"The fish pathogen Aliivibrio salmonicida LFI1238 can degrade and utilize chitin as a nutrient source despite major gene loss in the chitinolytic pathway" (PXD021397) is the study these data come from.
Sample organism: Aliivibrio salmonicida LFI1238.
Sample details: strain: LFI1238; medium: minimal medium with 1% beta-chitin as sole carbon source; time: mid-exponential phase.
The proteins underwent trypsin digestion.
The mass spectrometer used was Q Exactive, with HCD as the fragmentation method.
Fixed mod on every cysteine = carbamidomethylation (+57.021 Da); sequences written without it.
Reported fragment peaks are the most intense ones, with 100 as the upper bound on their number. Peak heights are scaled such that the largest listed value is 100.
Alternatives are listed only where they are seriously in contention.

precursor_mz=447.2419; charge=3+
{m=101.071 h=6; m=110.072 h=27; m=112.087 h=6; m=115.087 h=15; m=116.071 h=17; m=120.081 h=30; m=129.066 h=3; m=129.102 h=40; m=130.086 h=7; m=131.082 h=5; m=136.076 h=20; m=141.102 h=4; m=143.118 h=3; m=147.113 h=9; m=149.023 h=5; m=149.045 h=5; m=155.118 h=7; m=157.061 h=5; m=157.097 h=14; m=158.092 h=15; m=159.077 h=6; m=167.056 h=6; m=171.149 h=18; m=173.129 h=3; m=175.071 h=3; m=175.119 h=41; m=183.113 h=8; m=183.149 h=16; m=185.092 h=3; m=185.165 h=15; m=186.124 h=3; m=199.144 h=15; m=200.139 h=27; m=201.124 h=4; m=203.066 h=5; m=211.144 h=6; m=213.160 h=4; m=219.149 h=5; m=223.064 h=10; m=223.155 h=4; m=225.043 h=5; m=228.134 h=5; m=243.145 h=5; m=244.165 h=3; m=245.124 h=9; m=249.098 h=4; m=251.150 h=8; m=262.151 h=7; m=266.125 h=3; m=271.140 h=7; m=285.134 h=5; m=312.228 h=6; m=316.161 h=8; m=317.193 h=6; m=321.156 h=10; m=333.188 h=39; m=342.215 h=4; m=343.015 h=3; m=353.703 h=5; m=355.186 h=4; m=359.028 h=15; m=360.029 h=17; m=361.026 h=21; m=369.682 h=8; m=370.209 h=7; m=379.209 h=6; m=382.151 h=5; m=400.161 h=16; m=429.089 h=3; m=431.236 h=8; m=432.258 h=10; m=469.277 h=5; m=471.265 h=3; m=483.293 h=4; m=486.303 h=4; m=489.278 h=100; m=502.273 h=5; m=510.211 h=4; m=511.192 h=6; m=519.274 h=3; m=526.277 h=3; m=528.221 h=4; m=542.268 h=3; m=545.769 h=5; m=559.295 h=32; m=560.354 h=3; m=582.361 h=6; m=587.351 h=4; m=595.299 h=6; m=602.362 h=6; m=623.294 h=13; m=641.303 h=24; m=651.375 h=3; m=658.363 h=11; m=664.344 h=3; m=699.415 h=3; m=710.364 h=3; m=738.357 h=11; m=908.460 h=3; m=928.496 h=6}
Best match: IQHFDPLGVASR (confidence 0.99)
PTMs: none
Molecular formula: C60H94N18O17
Calculated mass: 1338.7044 Da
Intensity explained: 42%
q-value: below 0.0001
Source protein: RNA polymerase sigma-54 factor (rpoN, B6EMA2)
Neutral mass: 1338.704 Da
Order not shown by the fragments: I1-H3
Fragment annotation:
ion	m/z
y1+ +R	175.119
y2+ +S	262.151
y3+ +A	333.188
y4+ +V	432.258
y5+ +G	489.278
y6+ +L	602.362
y7+ +P	699.415
b3+ +IQH	379.209
b4+ +F	526.277
b5+ +D	641.303
b5++	321.156
b6+ +P	738.357
b6++	369.682
b8+ +LG	908.460
y1-NH3+	158.092
y2-NH3+	245.124
y3-NH3+	316.161
y5-H2O+	471.265
b5-H2O+	623.294
a6+	710.364
GVA internal	228.134
HFD internal	400.161
QHFD internal	528.221
immonium Q	101.071
immonium H	110.072
immonium R-NH3	112.087
immonium F	120.081
Apparently also in the isolation window: VVIVGGGVVGANAAR, 3+, precursor 446.93. Ions: b2+ 199.144, b3+ 312.228, y3+ 317.193, y4+ 431.236, y5+ 502.273, y6+ 559.295, b7+ 582.361, y7+ 658.363, y11+ 928.496